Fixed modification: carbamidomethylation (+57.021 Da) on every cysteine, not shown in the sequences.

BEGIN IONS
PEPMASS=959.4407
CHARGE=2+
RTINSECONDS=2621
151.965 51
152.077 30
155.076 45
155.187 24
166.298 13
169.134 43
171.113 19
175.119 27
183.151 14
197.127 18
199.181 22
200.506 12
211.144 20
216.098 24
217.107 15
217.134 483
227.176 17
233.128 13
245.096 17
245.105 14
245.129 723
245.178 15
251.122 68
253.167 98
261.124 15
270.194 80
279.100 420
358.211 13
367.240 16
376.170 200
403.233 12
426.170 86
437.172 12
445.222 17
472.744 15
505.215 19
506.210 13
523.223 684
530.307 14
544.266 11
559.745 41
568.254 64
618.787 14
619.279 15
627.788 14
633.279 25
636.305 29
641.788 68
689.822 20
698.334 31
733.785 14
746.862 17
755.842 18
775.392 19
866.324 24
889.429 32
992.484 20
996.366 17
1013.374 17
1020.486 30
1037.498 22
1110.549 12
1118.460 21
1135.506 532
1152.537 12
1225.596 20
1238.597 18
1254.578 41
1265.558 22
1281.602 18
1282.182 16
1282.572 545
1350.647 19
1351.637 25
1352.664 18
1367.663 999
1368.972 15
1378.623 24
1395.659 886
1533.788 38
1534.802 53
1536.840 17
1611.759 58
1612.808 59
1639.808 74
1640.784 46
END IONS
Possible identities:
1. LRPYMNNMDFIPFME (near certain)
Modifications: none; Chemical formula: C87H128N20O23S3; Theoretical neutral mass: 1916.8623 Da; Mass error: +2.4 ppm; Intensity explained: 85%; Observed mass: 1916.867 Da; Residues whose order the peaks leave open: L1-R2, M5-N6, M14-E15
Ion assignments: 183.151 internal IP-CO, 211.144 internal IP, 217.134 internal PF-CO, 233.128 internal PY-CO, 245.129 internal PF, 253.167 b2-NH3, 261.124 internal PY, 270.194 b2, 279.100 y2, 358.211 internal FIP, 367.240 b3, 376.170 internal PFM, 426.170 y3, 445.222 b7++, 505.215 y4-H2O, 506.210 internal PYMN, 523.223 y4, 530.307 b4, 559.745 b9-NH3++, 568.254 b9++, 633.279 b10-NH3++, 636.305 y5, 641.788 b10++, 689.822 b11-NH3++, 698.334 b11++, 746.862 b12++, 775.392 b6, 889.429 b7, 992.484 a8, 1020.486 b8, 1118.460 b9-NH3, 1135.506 b9, 1254.578 a10, 1265.558 b10-NH3, 1282.572 b10, 1367.663 a11, 1378.623 b11-NH3, 1395.659 b11, 1639.808 b13

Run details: Recorded for this sample: organism: Plasmodium falciparum; strain: NF54; extract: streptavidin pull-down of biotinylated proteins; method: nanoLC-MS/MS Orbitrap Exploris 480 DDA positive mode. The enzyme used for digestion was trypsin. Acquired with HCD fragmentation.